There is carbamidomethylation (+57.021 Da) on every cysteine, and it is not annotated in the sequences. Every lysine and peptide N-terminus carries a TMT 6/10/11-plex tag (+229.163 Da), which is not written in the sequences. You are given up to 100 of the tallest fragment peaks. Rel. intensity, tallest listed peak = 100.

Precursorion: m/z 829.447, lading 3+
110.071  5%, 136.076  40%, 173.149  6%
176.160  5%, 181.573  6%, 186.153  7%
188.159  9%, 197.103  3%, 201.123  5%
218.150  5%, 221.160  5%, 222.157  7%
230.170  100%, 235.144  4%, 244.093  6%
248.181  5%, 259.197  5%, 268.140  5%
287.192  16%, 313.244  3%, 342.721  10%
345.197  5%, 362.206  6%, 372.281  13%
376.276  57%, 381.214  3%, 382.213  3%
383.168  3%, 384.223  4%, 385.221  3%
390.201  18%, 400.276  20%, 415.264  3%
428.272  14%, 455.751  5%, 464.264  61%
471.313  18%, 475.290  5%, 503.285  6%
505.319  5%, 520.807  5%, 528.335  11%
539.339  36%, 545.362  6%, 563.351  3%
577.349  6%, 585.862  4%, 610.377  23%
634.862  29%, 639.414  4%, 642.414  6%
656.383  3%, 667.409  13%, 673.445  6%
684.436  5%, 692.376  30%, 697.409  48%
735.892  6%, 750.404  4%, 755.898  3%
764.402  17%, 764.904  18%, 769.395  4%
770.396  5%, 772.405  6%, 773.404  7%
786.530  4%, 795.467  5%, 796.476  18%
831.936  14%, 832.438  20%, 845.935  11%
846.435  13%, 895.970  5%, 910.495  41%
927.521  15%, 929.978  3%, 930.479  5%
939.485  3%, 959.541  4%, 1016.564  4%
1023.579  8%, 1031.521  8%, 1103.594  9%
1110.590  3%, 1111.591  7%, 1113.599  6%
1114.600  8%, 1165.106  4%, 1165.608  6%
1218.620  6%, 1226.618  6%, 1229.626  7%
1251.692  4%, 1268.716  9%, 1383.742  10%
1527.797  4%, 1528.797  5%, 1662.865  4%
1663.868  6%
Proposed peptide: GIAGRQDILDDSGYVSAYK [0.99]
Modifications: only the fixed ones; Calculated monoisotopic mass: 2485.3218 Da; Backbone bonds with an ion: 17 of 18; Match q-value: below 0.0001; Taxon: Mus musculus; Observed mass: 2485.319 Da
Labelled peaks:
136.076 immonium Y
230.170 tag ion
244.093 QD internal
259.197 a1
287.192 b1
342.721 b5(2+)
372.281 a2
376.276 y1
400.276 b2
455.751 b7-NH3(2+)
464.264 b7(2+)
471.313 b3
520.807 b8(2+)
528.335 b4
539.339 y2
577.349 b9(2+)
610.377 y3
634.862 b10(2+)
667.409 b5-NH3
684.436 b5
692.376 b11(2+)
697.409 y4
735.892 b12(2+)
764.402 b13(2+)
764.904 b13(2+)+i
795.467 b6-NH3
796.476 y5
845.935 b14(2+)
846.435 b14(2+)+i
910.495 b7-NH3
927.521 b7
929.978 b16-H2O(2+)
930.479 b16-NH3(2+)
959.541 y6
1016.564 y7
1023.579 b8-NH3
1103.594 y8
1218.620 y9
1251.692 b10-NH3
1268.716 b10
1383.742 b11
1527.797 b13
1528.797 b13+i

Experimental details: The biological material was derived from Mus musculus. The sample: strain: C57BL/6J background; material: hippocampus; time: postnatal day 20; extract: total proteome (phospho-enrichment flow-through), high-pH reversed-phase fraction; tmt mix: 5 control and 5 Ndr1/2 double knockout hippocampi; fraction: high-pH fraction 4. Proteins were digested with trypsin. Run on Orbitrap Eclipse, fragmented with HCD.